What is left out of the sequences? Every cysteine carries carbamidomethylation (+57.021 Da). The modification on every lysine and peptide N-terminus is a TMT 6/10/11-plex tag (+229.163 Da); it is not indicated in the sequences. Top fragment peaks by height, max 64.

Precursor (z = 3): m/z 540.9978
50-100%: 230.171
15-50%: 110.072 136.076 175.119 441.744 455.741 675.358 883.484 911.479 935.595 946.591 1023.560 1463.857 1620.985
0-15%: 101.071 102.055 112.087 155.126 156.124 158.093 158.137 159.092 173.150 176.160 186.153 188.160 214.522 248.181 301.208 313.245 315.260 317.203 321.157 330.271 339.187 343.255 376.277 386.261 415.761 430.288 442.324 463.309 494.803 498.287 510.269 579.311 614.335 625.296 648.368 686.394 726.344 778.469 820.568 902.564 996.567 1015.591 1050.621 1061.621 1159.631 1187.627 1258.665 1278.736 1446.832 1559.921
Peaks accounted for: y_1 (376.277); y_2 (463.309); y_3 (820.568); y_4 (935.595); y_5 (1050.621); y_7 (1278.736); b_1 (343.255); b_2 (442.324); b_4 (686.394); a_1 (315.260); parent (1620.985); E immonium (102.055); tag ion (230.171)
Likeliest peptide: IVEN[+0.9840]DKSK (prob. 90%)
Chemical formula: C63[13C]12H128N13[15N]3O22
Calculated mass: 1619.9703 Da
Cleavages seen: 7 of 7
From protein: Structural maintenance of chromosomes protein 2 (SMC2, O95347)
Position in protein: 1007-1014
Organism: Homo sapiens
Measured neutral mass: 1619.972 Da

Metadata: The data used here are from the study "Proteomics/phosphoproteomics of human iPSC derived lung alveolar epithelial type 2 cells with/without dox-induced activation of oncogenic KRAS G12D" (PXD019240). Source species: Homo sapiens. Conditions of this sample: strain: iPSC line with NKX2-1 GFP and SFTPC tdTomato reporters; material: iPSC-derived alveolar epithelial type 2 cells; genotype: doxycycline-inducible KRAS G12D in AAVS1; extract: whole proteome; tmt mix: doxycycline vs vehicle. The proteins were cleaved with trypsin. The peptides were measured on Q Exactive HF-X. Fragment peaks have been charge-reduced to 1+ wherever their charge could be determined.